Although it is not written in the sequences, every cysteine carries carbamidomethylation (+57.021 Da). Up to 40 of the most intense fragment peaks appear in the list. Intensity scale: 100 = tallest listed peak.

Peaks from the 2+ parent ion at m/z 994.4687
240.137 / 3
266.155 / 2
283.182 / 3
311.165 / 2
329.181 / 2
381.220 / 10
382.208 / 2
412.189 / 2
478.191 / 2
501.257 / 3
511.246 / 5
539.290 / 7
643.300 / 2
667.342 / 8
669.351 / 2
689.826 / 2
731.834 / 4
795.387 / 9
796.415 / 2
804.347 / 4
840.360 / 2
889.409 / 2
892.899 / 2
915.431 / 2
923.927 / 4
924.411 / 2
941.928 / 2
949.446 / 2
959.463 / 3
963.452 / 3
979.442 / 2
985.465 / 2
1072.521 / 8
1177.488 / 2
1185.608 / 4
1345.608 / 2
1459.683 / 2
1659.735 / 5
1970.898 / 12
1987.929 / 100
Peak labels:
- 381.22: y3 +PHK
- 539.29: y5 +GT
- 667.34: y6 +Q
- 1072.52: y9 +NYQ
- 1185.61: y10 +I
- 1345.61: y11 +C
- 1459.68: y12 +N
- 1659.74: y14 +AE
- 329.18: b4
- 643.30: b7 +AEN
- 311.17: b4-H2O
- 382.21: b5-H2O
- 511.25: b6-H2O
- 985.47: prec-H2O++
Proposed sequence: AASVAENCINYQQGTPHK (confidence 0.90)
Modified residues: only the fixed ones | Chemical formula: C83H130N26O29S | Error: +0.5 ppm | Intensity explained: 26% | Measured neutral mass: 1986.923 Da | Order not fixed by the main ion series: A1-V4, A5-E6, N10-Q12, G14-T15, P16-K18

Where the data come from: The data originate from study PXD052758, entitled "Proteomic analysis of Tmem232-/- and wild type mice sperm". The specimen is from Mus musculus. The sample: material: sperm from caudal epididymis; time: 8 weeks old; multiplexed genotypes: Tmem232 knockout and wild type. Protease used: trypsin. Mass spectrometer used: timsTOF Pro. Fragment m/z values are singly charged equivalents where a charge could be assigned, and as recorded otherwise.